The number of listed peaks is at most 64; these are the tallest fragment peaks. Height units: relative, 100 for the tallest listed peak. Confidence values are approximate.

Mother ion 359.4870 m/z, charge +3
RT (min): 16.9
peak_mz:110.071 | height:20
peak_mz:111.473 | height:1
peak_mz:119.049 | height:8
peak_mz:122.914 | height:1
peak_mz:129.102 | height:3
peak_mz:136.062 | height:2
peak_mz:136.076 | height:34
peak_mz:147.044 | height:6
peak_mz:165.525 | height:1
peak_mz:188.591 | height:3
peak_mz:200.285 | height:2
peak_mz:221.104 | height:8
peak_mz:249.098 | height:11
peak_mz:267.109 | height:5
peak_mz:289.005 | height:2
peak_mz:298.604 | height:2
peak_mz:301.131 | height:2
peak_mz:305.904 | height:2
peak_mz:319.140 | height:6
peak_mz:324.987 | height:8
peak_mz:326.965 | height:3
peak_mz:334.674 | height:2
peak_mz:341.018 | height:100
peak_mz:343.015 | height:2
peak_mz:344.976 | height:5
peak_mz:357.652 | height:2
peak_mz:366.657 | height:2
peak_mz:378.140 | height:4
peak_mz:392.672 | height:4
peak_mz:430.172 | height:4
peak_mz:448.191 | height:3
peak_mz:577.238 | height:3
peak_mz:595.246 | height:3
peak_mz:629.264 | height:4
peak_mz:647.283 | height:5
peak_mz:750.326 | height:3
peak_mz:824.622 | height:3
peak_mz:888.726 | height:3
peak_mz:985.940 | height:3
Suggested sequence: YEHEAQHY (98%)
Calculated monoisotopic mass: 1075.4359 Da
Precursor mass error: +3.0 ppm
Cleavages seen: 4 of 7
Neutral mass: 1075.439 Da
Order not fixed by the main ion series: Y1-E2, E4-Q6
Ion assignments:
m/z 136.076: immonium Y
m/z 110.071: immonium H
m/z 319.140: y2
m/z 647.283: y5
m/z 430.172: b3
m/z 392.672: y6++
m/z 629.264: y5-H2O
m/z 448.191: b7++
m/z 301.131: y2-H2O

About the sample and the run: Origin (species): Homo sapiens. Conditions of this sample: material: primary tumor tissue (large intestine); clinical group: colorectal adenocarcinoma; extract: HLA class I peptides (W6/32 immunoprecipitation). No digest: the peptides were measured without adding a protease. Acquired on Orbitrap Ascend.